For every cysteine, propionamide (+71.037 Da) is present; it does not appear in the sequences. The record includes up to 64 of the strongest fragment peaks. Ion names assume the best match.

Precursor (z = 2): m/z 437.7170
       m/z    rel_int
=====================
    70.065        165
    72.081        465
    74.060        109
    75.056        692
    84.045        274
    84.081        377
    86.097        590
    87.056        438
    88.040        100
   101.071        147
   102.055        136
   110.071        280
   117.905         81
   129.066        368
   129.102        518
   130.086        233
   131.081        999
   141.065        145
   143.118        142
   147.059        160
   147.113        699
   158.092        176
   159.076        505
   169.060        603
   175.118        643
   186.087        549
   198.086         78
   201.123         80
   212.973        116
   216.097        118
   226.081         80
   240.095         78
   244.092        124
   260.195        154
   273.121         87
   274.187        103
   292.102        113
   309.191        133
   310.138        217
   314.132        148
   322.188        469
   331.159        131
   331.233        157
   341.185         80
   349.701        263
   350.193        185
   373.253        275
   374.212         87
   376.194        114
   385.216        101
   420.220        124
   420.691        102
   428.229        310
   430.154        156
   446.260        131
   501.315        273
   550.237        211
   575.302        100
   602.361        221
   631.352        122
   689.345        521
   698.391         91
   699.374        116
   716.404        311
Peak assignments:
m/z 147.11: y1
m/z 260.20: y2
m/z 331.23: y3
m/z 446.26: y4
m/z 575.30: y5
m/z 689.35: y6
m/z 186.09: b2
m/z 129.10: y1-H2O
m/z 130.09: y1-NH3
m/z 169.06: b2-NH3
m/z 158.09: a2
m/z 430.15: internal NEDA
m/z 84.05: imm E-H2O
m/z 84.08: imm K-NH3
m/z 86.10: imm L/I
m/z 87.06: imm N
m/z 88.04: imm D
m/z 101.07: imm Q
m/z 102.06: imm E
Best hit: GQNEDALK (99%)
Chemical formula: C35H59N11O15; Theoretical neutral mass: 873.4192 Da; Mass error: +0.3 ppm; Share of listed intensity explained: 38%; Cleavages seen: 6 of 7; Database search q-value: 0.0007; Neutral mass: 873.419 Da; Residues whose order the peaks leave open: G1-Q2
Probably co-isolated: SANTQVVR, charge 2, m/z 437.74; its peaks: b2 159.08, y1 175.12, b3 273.12, y2 274.19, y3 373.25, y4 501.32, y5 602.36, y6 716.40

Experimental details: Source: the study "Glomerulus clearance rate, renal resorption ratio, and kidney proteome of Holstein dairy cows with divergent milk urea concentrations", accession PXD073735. Species: Bos taurus. Experimental condition: strain: German Holstein; material: kidney cortex and medulla; medium: total mixed ration, 15% crude protein. Protease for the digest: trypsin. Source instrument: Q Exactive HF.